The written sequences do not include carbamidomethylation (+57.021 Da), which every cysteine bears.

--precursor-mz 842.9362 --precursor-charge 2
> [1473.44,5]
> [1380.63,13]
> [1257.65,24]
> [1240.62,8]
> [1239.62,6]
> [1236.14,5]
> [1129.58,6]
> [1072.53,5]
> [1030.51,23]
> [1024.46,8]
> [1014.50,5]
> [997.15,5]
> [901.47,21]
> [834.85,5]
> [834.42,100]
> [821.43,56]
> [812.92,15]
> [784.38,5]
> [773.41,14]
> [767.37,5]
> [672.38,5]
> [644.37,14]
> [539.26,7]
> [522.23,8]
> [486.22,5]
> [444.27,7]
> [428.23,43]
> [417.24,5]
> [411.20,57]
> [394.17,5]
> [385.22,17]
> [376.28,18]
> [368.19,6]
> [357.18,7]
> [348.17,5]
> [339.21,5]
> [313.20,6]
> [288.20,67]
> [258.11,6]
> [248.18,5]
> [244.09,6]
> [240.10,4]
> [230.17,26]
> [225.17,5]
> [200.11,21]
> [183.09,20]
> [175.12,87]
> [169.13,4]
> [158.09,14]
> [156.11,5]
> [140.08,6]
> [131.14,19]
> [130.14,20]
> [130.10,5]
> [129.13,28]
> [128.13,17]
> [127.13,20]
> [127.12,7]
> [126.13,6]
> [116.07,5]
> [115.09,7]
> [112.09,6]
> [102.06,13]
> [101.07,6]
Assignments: y(1) 175.12; y(2) 288.20; y(3) 417.24; y(5) 644.37; y(6) 773.41; y(7) 901.47; y(8) 1030.51; y(9) 1129.58; y(10) 1257.65; b(1) 200.11; b(2) 313.20; b(3) 428.23; y(1)-NH3 158.09; y(10)-H2O 1239.62; y(10)-NH3 1240.62; b(3)-NH3 411.20; b(4)-NH3 539.26; b(6)-NH3 767.37; b(8)-NH3 1024.46; b(11)-NH3 1380.63; parent-NH3 2+ 834.42; internal-EQ-H2O 240.10; internal-DQ 244.09; internal-EQ 258.11; internal-LDQ 357.18; internal-VEQE 486.22; imm(Q) 101.07; imm(E) 102.06; imm(R-NH3) 112.09
Ranking: {"[Carbamyl]-RLDQVEQELNELR": 0.99}
Modifications: carbamylation on the N-terminus | Chemical formula: C69H117N23O26 | Calculated mass: 1683.8540 Da | Error: +2.3 ppm | Source protein: Structural maintenance of chromosomes protein 3 (SMC3, Q9UQE7)

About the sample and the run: Sampled organism(s): Homo sapiens. Recorded for this sample: strain: U1810; material: lung cancer cell line cells; time: 32 h after transfection; method: TMT-10plex, HiRIEF, Q Exactive. Enzyme: trypsin. Fragmentation mode: HCD.